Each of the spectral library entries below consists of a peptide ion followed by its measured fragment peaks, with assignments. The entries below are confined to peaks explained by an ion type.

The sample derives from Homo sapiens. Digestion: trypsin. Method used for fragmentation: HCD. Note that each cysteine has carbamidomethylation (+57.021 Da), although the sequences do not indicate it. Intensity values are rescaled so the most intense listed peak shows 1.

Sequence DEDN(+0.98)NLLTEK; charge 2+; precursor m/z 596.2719
[
MZ 102.055, intensity 0.21, label immonium E
MZ 129.103, intensity 0.12, label y1-H2O
MZ 147.113, intensity 0.16, label y1
MZ 215.140, intensity 0.04, label internal-LT
MZ 217.082, intensity 1.00, label a2
MZ 227.065, intensity 0.04, label b2-H2O
MZ 245.077, intensity 0.50, label b2
MZ 258.146, intensity 0.05, label y2-H2O
MZ 276.157, intensity 0.06, label y2
MZ 359.188, intensity 0.04, label y3-H2O
MZ 377.202, intensity 0.34, label y3
MZ 490.289, intensity 0.16, label y4
MZ 603.373, intensity 0.10, label y5
MZ 717.413, intensity 0.19, label y6
MZ 832.445, intensity 0.32, label y7
MZ 929.455, intensity 0.07, label y8-H2O
MZ 947.469, intensity 0.54, label y8
]
Certainty: very strong, 98%